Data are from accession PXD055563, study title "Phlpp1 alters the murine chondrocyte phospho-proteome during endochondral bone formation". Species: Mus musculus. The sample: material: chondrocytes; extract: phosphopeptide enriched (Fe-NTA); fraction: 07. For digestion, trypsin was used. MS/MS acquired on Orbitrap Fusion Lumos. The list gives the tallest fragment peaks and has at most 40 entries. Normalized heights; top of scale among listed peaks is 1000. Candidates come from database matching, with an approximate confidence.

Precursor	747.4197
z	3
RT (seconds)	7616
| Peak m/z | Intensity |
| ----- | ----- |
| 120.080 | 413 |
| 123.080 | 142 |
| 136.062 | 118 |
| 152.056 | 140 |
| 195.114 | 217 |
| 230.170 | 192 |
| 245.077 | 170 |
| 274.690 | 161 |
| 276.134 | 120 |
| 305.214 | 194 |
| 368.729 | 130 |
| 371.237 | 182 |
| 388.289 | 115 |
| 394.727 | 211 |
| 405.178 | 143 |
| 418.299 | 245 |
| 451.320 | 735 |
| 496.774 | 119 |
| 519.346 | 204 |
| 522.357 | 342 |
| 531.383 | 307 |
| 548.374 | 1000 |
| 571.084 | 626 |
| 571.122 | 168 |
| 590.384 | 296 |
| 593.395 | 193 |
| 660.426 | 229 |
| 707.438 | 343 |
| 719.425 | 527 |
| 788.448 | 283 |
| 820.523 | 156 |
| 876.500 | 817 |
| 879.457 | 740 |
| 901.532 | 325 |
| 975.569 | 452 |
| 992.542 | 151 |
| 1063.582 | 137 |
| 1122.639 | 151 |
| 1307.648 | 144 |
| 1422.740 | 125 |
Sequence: [+304.2071]-TIAEC[+57.0215]LADELINAAK[+304.2071]
Chance of being right: 98%
Mods: a TMTpro tag on the N-terminus, carbamidomethylation on C5 and a TMTpro tag on K15 | Error: -0.3 ppm | Intensity explained: 36% | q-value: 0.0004 | From protein: Small ribosomal subunit protein uS7 (Rps5, P97461) | Protein's organism: Mus musculus | Observed mass: 2239.237 Da | Order not fixed by the main ion series: T1-I2, D8-E9
Annotation:
451.320  y1+
522.357  y2+
593.395  y3+
707.438  y4+
820.523  y5+
519.346  b2+
590.384  b3+
719.425  b4+
879.457  b5+
992.542  b6+
1063.582  b7+
1307.648  b9+
305.214  cleaved tag